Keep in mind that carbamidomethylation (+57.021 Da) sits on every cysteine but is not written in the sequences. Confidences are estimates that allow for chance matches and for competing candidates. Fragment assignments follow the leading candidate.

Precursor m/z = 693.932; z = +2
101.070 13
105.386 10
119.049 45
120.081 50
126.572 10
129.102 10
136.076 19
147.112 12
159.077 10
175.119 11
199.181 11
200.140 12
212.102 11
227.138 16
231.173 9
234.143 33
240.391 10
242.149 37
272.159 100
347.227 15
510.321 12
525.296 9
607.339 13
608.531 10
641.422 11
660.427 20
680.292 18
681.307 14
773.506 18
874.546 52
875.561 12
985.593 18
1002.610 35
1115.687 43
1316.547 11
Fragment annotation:
147.112	y1
234.143	y2
347.227	y3
660.427	y6
773.506	y7
874.546	y8
1002.610	y9
1115.687	y10
159.077	b2
272.159	b3
129.102	y1-H2O
985.593	y9-NH3
242.149	internal LQ
101.070	imm(Q)
Proposed sequence: SAILQTLSLLISK
How sure: 99%
Could also be: none found
Modified residues: none | Formula: C63H115N15O19 | Theoretical neutral mass: 1385.8494 Da | Share of listed intensity explained: 56% | Bond coverage: 9 of 12 | Protein: eIF-2-alpha kinase activator GCN1 (gcn1, Q54WR2) | Measured neutral mass: 1385.849 Da | Stretches of unproven order: S1-A2, S8-L10

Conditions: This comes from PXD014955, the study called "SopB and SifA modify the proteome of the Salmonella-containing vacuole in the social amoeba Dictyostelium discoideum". Species in the dataset: Dictyostelium discoideum and Salmonella enterica subsp. enterica serovar Typhimurium str. 14028S. For digestion, trypsin was used. MS/MS on Q Exactive, fragmentation by HCD.